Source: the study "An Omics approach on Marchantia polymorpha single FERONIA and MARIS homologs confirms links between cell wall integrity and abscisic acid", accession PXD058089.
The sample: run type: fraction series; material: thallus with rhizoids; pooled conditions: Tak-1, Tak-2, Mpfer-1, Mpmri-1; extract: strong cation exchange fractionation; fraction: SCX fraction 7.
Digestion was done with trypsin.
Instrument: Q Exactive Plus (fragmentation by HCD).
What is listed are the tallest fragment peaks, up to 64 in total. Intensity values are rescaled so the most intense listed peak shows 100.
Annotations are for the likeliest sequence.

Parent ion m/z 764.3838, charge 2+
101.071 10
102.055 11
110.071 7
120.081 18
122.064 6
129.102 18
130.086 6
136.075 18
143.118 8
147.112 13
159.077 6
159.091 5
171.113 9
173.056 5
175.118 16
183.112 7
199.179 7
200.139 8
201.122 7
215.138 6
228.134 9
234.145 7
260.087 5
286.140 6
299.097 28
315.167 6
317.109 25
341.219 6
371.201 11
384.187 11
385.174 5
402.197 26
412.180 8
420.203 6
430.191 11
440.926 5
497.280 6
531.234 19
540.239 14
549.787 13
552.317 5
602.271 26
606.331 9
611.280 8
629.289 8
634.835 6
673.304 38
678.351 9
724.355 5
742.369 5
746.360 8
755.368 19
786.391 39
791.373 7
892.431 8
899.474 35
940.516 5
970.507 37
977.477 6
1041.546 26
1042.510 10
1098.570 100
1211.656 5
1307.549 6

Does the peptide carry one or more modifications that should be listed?
Yes. Mods: carbamidomethylation on C13.

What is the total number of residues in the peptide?
Its length is 16 residues.

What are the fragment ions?
147.11: y_1 +K, 234.15: y_2 +S, 371.20: y_3 +H, 531.23: y_4 +C(+57.02), 602.27: y_5 +A, 673.30: y_6 +A, 786.39: y_7 +L, 899.47: y_8 +L, 970.51: y_9 +A, 1041.55: y_10 +A, 1098.57: y_11 +G, 549.79: y_11++, 1211.66: y_12 +I, 606.33: y_12++, 634.84: y_13++ +G, 678.35: y_14++ +S, 173.06: b_2 +DG, 260.09: b_3 +S, 317.11: b_4 +G, 430.19: b_5 +I, 629.29: b_8 +GAA, 742.37: b_9 +L, 129.10: y_1-H2O, 130.09: y_1-NH3, 299.10: b_4-H2O, 412.18: b_5-H2O, 540.24: b_7-H2O, 611.28: b_8-H2O, 724.36: b_9-H2O, 402.20: a_5, 755.37: precursor-H2O++, 143.12: internal-GI-CO, 171.11: internal-GI, 228.13: internal-GIG, 315.17: internal-GSGI, 110.07: Imm-H

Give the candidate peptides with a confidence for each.
DGSGIGAALLAAC(+57.02)HSK
Estimated probability: 99%

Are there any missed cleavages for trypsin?
No site was missed.